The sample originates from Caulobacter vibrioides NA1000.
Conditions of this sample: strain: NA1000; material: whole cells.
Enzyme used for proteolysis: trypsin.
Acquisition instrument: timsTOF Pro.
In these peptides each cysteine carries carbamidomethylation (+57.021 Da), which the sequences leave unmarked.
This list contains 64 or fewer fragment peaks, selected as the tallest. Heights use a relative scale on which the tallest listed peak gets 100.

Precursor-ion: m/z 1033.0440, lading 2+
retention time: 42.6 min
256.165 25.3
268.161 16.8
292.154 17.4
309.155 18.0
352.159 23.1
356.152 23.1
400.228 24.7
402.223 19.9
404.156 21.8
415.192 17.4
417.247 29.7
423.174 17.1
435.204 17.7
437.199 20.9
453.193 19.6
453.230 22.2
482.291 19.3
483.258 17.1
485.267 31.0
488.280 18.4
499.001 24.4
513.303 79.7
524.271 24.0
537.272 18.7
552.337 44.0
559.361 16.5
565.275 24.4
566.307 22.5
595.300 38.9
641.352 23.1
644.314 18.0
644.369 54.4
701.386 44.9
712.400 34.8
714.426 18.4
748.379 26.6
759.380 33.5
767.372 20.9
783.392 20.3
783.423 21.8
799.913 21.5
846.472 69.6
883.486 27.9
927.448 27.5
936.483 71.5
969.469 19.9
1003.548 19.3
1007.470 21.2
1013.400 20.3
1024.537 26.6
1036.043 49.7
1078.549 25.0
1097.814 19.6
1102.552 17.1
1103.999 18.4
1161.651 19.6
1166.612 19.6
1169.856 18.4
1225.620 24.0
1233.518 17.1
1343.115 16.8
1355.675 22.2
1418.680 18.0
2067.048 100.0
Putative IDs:
1. SAVAALQAAGFGQVDYVEIR, probability 90%
PTMs: none
Theoretical neutral mass: 2064.0640 Da
Mass error: +4.6 ppm
Explained intensity: 15%
Bonds covered: 7 of 19
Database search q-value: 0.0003
Taxon: Caulobacter vibrioides
Measured neutral mass: 2064.073 Da
Matched peaks:
417.247,y3 +EIR
1078.549,y9
1225.620,y10 +F
513.303,b6
641.352,b7 +Q
712.400,b8 +A
783.423,b9 +A
1024.537,parent-NH3++
Probably mixed in: ELVEAAYETTLTTGVALER, 2+, precursor 1033.54. Ions: y4 488.280, y6 644.369, y8 846.472, y11 1161.651